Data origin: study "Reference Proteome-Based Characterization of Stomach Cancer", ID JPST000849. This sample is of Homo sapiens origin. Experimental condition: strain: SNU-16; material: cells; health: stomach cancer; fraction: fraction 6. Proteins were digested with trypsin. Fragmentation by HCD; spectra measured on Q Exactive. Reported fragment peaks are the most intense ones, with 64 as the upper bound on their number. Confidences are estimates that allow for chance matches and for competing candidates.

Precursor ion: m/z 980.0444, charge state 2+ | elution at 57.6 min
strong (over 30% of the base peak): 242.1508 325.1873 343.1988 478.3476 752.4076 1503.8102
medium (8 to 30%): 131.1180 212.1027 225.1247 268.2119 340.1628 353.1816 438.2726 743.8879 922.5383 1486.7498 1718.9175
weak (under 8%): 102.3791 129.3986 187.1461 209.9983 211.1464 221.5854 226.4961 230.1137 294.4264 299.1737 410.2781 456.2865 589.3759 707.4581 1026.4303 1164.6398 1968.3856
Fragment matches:
268.2119: y2
478.3476: y4
707.4581: y6
922.5383: y8
1164.6398: y10
1503.8102: y13
752.4076: y13(2+)
242.1508: b2
343.1988: b3
456.2865: b4
589.3759: y5-17
743.8879: y13-17(2+)
225.1247: b2-17
325.1873: b3-18
438.2726: b4-18
211.1464: int(LP)
212.1027: int(PN)
230.1137: int(QT)
340.1628: int(PNQ)
Sequences that fit:
1) IQTLPNQNQSQTQPLLK(+8.01) (99%)
Modifications: a heavy SILAC label on K17
Formula: C78[13C]6H143N23[15N]2O28
Mass error: +3.4 ppm
Intensity explained: 82%
Bond coverage: 8 of 16
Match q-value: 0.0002
Protein's organism: Homo sapiens
Order not shown by the fragments: I1-Q2, P5-Q7, N8-Q9, S10-Q11, T12-Q13, P14-L15, L16-K17